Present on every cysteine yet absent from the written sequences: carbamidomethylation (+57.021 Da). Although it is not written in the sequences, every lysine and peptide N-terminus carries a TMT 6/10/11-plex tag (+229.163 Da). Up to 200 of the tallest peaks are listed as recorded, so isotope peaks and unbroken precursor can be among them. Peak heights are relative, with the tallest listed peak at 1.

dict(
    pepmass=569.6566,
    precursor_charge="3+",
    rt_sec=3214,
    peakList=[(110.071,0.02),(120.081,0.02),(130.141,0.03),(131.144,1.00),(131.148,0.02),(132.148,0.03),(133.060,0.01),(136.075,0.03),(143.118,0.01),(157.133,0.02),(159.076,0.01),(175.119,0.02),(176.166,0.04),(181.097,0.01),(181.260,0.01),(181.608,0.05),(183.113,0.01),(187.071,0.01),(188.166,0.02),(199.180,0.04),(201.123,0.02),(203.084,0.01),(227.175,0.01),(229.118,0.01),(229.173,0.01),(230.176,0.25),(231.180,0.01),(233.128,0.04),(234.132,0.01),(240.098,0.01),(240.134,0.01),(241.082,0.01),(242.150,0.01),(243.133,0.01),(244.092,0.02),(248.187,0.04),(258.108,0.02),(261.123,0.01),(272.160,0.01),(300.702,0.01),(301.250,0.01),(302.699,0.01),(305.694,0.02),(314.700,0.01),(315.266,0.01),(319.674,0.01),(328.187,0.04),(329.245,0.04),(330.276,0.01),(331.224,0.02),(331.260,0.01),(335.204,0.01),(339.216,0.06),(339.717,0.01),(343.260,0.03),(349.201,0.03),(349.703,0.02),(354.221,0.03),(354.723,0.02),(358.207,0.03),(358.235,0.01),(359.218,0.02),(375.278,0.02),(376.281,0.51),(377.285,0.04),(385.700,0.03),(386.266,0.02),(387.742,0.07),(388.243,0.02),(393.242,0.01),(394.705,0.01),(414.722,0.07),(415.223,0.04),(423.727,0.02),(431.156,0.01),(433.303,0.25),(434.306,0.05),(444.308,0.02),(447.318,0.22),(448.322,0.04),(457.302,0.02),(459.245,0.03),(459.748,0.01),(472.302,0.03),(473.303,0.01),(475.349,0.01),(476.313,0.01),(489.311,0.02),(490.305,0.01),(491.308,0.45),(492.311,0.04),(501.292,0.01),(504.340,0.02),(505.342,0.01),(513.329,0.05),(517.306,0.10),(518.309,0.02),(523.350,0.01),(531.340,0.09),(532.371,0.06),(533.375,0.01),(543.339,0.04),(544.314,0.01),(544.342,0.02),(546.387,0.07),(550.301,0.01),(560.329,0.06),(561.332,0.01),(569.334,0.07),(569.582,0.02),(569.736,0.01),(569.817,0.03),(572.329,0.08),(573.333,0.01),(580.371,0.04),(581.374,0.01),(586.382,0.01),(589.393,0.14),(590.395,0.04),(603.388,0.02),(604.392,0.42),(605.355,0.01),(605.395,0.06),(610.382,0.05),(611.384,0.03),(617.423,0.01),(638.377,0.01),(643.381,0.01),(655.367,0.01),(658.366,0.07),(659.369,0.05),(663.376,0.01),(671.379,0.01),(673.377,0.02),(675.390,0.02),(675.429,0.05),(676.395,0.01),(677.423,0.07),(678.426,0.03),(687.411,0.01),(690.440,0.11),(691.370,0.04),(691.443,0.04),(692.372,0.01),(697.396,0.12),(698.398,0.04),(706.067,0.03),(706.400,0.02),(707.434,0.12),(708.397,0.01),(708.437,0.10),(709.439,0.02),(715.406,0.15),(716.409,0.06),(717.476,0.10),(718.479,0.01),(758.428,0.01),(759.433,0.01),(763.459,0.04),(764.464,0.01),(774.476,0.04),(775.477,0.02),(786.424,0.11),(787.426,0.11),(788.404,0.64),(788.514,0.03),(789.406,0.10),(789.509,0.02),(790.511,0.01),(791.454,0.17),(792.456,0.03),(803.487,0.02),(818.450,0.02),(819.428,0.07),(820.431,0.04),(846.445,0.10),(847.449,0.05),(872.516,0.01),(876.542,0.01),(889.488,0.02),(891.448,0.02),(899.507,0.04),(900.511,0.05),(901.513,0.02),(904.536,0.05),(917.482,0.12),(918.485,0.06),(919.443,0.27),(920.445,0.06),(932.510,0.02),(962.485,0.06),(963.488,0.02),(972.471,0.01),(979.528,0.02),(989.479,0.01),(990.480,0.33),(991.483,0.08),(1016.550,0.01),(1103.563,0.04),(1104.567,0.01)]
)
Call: LNDTDMAIIDK 0.99
Formula: C68[13C]8H129N15[15N]2O24S | Error: +9.0 ppm | Share of listed intensity explained: 45% | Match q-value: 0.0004 | Taxon: Escherichia coli | Precursor neutral mass: 1705.948 Da | Specificity: one end was not made by the enzyme
Assignments: 131.144 reporter ion, 788.404 b5, 376.281 y1, 491.308 y2, 604.392 y3, 990.480 b7, 919.443 b6, 789.406 b5 iso1, 717.476 y4, 991.483 b7 iso1, 572.329 b3, 962.485 a7, 920.445 b6 iso1, 605.395 y3 iso1, 377.285 y1 iso1, 1103.563 b8, 492.311 y2 iso1, 199.180 internal II-CO, 343.260 b1, 130.141 reporter ion, 788.514 y5, 132.148 reporter ion iso1, 457.302 b2, 891.448 a6, 201.123 internal ID-CO, 673.377 b4, 963.488 a7 iso1, 131.148 reporter ion, 573.333 b3 iso1, 229.118 internal ID, 302.699 y3^2, 718.479 y4 iso1, 315.266 a1, 1104.567 b8 iso1, 203.084 internal MA, 586.382 y3-H2O, 227.175 internal II, 655.367 b4-H2O, 972.471 b7-H2O

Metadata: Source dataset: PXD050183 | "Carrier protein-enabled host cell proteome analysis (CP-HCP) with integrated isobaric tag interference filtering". The sample analysed here came from Escherichia coli. Conditions of this sample: strain: DH5-alpha; material: cell lysate digest; medium: LB broth. Proteins were cut into peptides with trypsin. The measurements used Orbitrap Fusion as the mass spectrometer and HCD for fragmentation.